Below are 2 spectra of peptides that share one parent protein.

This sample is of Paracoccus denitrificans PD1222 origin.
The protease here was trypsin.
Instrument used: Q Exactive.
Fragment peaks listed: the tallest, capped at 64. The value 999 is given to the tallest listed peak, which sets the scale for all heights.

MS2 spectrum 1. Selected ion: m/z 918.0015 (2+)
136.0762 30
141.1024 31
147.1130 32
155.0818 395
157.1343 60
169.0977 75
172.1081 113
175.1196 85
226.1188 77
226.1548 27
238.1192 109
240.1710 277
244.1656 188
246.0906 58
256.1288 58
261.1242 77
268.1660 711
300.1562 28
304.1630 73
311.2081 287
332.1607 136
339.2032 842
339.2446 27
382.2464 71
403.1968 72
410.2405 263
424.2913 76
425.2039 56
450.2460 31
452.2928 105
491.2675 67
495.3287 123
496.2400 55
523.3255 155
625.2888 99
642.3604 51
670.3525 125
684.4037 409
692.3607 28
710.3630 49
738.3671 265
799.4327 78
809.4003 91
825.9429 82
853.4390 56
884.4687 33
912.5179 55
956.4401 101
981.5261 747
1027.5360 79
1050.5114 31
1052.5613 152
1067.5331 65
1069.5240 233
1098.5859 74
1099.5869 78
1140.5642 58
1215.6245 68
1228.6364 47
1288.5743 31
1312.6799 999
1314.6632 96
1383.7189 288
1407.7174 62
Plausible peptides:
1) ALPGIAPYAPPTEAELPK, very strong
Labelled peaks: y12 (1312.68) | b4 (339.20) | y9 (981.53) | int LPG (268.17) | int PG (155.08) | y13 (1383.72) | a4 (311.21) | y2 (244.17) | b6 (523.33) | y10 (1052.56) | int APY (332.16) | a6 (495.33) | b5 (452.29) | y16^2 (825.94) | int PY (261.12) | a5 (424.29) | int AP (169.10) | int APYA (403.20) | y11 (1215.62) | y9^2 (491.27) | a2 (157.13) | int PPTE (425.20) | int PPTEA (496.24) | y8 (884.47) | y1 (147.11) | int AP-CO (141.10) | imm Y (136.08) | y13^2 (692.36) | y2-H2O (226.15)
Probable second peptide in the scan: QIAM(+15.99)HIAATNPASLSEADLDPALVER (3+, m/z 917.13): y1 (175.12) | y2 (304.16) | y6 (684.40) | b6 (710.36) | y7 (799.43) | y8 (912.52) | y9 (1027.54) | b10 (1067.53) | y10 (1098.59) | y12 (1314.66)

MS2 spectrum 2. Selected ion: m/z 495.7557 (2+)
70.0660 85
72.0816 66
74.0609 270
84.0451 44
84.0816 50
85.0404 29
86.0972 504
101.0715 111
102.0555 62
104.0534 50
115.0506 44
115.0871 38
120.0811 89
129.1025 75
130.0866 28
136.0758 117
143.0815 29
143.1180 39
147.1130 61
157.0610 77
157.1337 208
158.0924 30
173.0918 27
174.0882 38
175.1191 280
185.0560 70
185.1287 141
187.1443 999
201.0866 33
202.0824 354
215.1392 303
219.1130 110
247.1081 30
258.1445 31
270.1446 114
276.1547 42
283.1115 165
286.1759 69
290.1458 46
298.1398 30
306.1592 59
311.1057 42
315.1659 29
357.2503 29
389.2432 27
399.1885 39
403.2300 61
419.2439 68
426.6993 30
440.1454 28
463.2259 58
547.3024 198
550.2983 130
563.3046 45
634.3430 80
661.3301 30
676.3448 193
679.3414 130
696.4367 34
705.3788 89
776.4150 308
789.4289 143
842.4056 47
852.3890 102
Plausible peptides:
1) SNLEQLMR, very strong
Labelled peaks: imm L/I (86.10) | b2 (202.08) | y1 (175.12) | y4 (547.30) | y5 (676.34) | y6 (789.43) | imm Q (101.07) | b2-NH3 (185.06) | y3 (419.24) | imm E (102.06) | y2 (306.16) | imm M (104.05) | imm E-H2O (84.05) | a2 (174.09) | y1-NH3 (158.09) | b3-NH3 (298.14) | b3 (315.17)

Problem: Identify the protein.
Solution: Isochorismatase (Pden_2383, A1B4M9).

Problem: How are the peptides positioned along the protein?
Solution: ALPGIAPYAPPTEAELPK (2-19), SNLEQLMR (131-138).

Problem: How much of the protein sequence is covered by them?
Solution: Coverage: 26 of 218 residues, 12%.